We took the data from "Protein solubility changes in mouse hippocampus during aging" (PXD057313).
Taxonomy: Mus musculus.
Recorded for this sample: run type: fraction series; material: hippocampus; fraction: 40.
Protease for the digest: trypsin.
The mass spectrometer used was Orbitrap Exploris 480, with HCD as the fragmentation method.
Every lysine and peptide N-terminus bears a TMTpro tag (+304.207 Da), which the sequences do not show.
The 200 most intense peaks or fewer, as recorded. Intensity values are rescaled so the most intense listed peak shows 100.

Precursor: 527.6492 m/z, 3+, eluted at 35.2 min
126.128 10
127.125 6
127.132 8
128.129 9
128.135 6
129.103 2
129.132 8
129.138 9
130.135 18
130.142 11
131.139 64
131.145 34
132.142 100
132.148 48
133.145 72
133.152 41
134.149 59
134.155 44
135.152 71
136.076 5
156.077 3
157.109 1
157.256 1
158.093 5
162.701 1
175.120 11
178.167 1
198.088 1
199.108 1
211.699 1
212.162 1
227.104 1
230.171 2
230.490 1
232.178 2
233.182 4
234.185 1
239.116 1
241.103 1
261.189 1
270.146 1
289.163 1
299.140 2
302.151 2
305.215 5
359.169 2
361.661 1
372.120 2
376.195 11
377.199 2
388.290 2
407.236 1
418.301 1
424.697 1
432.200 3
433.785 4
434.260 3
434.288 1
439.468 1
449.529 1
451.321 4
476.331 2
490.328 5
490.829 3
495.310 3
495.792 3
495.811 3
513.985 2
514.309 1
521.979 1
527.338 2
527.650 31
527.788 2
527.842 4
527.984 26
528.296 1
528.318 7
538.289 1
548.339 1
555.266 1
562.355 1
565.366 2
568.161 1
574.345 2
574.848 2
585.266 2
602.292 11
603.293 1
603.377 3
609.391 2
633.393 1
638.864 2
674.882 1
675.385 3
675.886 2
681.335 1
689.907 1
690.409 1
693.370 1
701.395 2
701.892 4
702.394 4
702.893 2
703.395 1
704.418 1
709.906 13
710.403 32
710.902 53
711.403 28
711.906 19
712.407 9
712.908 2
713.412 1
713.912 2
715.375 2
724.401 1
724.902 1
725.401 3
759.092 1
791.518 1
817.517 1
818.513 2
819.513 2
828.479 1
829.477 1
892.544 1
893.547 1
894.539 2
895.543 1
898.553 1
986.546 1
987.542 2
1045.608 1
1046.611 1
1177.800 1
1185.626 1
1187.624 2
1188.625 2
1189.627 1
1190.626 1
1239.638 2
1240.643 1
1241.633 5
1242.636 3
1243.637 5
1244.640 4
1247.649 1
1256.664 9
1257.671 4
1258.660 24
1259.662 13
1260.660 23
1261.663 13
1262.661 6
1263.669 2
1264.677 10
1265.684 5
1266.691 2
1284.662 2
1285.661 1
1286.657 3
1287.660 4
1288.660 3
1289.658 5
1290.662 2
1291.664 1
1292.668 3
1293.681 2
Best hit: EKLPESGGR, very strong, 99%
PTMs: only the fixed ones | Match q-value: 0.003 | Species: Mus musculus | Precursor neutral mass: 1579.926 Da | Order not shown by the fragments: P4-E5
Annotated peaks: reporter ion at 126.128, reporter ion at 127.125, reporter ion at 127.132, reporter ion at 128.129, reporter ion at 128.135, reporter ion at 129.132, reporter ion at 129.138, reporter ion at 130.135, reporter ion at 130.142, reporter ion at 131.139, reporter ion at 131.145, reporter ion at 132.142, reporter ion at 132.148, reporter ion at 133.145, reporter ion at 133.152, reporter ion at 134.149, reporter ion at 134.155, reporter ion at 135.152, y1-H2O+ at 157.109, y1-NH3+ at 158.093, y1+ at 175.120, y3+ at 289.163, cleaved tag at 305.215, y4-NH3+ at 359.169, y4+ at 376.195, y4+ isotope at 377.199, b2++ at 433.785, b1+ at 434.260, b2++ isotope at 434.288, b3++ at 490.328, b3++ isotope at 490.829, parent-NH3+++ at 521.979, parent+++ at 527.650, parent+++ isotope at 527.984, parent+++ 2nd isotope at 528.318, y8++ at 574.345, y8++ isotope at 574.848, y6-NH3+ at 585.266, y6+ at 602.292, y6+ isotope at 603.293, b5++ at 603.377, y7+ at 715.375